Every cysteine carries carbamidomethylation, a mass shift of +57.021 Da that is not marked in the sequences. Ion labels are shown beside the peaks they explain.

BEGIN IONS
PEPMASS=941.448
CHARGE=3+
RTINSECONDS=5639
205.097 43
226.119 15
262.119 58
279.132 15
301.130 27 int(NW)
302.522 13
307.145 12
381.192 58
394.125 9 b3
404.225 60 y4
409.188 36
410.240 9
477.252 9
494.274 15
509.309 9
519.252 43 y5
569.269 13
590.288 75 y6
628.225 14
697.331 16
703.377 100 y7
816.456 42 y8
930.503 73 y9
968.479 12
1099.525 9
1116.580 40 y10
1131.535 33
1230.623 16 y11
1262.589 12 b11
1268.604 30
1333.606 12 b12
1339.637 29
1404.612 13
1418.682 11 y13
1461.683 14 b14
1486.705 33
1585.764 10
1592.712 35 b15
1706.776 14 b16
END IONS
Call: YDDYNGPRPALAAGMNWNLLADASAR
Match confidence: 0.99
Mods: none
Formula: C123H184N36O39S
Calculated monoisotopic mass: 2821.3242 Da
Matched intensity: 54%
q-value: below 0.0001
Precursor neutral mass: 2821.322 Da
Order taken from the database: Y1-D3, Y4-L11, A23-R26

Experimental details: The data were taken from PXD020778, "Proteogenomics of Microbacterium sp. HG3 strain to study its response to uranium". The specimen is from Microbacterium sp. Conditions of this sample: strain: HG3. The sample was digested using trypsin. Instrument: Q Exactive HF.